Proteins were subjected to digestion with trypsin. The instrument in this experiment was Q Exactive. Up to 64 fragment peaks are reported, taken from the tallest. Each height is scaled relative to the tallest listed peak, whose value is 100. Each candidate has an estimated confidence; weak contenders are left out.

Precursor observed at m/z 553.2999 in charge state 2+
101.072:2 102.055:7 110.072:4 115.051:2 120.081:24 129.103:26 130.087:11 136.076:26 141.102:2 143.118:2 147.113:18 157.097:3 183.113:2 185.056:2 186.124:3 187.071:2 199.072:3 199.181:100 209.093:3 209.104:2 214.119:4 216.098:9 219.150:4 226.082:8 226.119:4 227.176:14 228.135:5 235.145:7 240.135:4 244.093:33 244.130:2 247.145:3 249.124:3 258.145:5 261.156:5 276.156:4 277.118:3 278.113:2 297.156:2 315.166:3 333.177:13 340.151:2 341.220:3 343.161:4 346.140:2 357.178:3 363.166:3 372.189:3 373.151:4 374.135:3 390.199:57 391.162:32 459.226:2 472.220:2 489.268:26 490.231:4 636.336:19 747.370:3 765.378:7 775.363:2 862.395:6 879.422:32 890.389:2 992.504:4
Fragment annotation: 102.055 Imm-E, 115.051 internal-GG, 120.081 Imm-F, 129.103 y1-H2O, 130.087 y1-NH3, 147.113 y1, 157.097 internal-VG, 187.071 internal-GE, 199.181 a2, 214.119 internal-VGG, 216.098 internal-NE-CO, 219.150 internal-FV-CO, 226.082 internal-NE-H2O, 227.176 b2, 228.135 internal-IN, 244.093 internal-NE, 247.145 internal-FV, 249.124 internal-EF-CO, 258.145 y2-H2O, 276.156 y2, 277.118 internal-EF, 315.166 y3-H2O, 333.177 y3, 341.220 b3, 343.161 internal-VGGE, 357.178 internal-INE, 372.189 y4-H2O, 373.151 internal-NEF-H2O, 390.199 y4, 391.162 internal-NEF, 489.268 y5, 490.231 internal-NEFV, 636.336 y6, 747.370 y7-H2O, 765.378 y7, 862.395 y8-NH3, 879.422 y8, 992.504 y9
Ranking:
* LINEFVGGEK (0.99)
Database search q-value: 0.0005; Measured neutral mass: 1104.585 Da